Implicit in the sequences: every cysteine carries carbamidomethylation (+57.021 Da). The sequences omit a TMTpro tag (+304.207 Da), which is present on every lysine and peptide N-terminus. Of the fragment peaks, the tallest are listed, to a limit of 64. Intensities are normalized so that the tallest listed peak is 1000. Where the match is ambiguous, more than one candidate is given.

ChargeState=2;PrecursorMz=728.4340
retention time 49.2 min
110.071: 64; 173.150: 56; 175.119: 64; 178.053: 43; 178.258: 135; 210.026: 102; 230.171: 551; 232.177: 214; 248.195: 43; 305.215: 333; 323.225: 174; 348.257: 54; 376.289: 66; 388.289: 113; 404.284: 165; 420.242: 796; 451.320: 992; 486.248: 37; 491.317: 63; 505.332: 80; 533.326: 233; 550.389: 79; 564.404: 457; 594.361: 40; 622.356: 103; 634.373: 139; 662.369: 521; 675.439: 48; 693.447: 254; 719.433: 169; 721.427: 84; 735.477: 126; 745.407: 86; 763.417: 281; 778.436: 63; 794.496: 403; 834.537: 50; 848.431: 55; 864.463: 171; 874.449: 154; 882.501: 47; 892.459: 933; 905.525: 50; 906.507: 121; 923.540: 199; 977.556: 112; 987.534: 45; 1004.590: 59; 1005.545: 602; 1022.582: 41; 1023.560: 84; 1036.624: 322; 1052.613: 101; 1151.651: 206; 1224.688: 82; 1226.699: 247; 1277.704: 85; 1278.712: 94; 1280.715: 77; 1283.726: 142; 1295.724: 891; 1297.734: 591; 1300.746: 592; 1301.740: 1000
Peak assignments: 451.320 y1 | 564.404 y2 | 693.447 y3 | 794.496 y4 | 923.540 y5 | 1036.624 y6 | 420.242 b1 | 533.326 b2 | 662.369 b3 | 763.417 b4 | 892.459 b5 | 1005.545 b6 | 675.439 y3-H2O | 905.525 y5-H2O | 906.507 y5-NH3 | 745.407 b4-H2O | 874.449 b5-H2O | 987.534 b6-H2O | 505.332 a2 | 634.373 a3 | 864.463 a5 | 719.433 precursor-H2O++ | 305.215 intact tag
ID: DLETEIK [firm]
Molecular formula: C52[13C]14H112N10[15N]4O21
Calculated monoisotopic mass: 1454.8478 Da
Intensity explained: 51%
Backbone bonds with an ion: 6 of 6
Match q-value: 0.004
Organism: Mus musculus
Precursor neutral mass: 1454.853 Da
Looks chimeric with: VSMVGQVK/2 at m/z 728.45, with 491.317 b2 | 550.389 y2 | 622.356 b3 | 721.427 b4 | 834.537 y5 | 1052.613 y7

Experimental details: The sample under study is from Mus musculus. Protease used: trypsin. Setup: Orbitrap Fusion Lumos, HCD.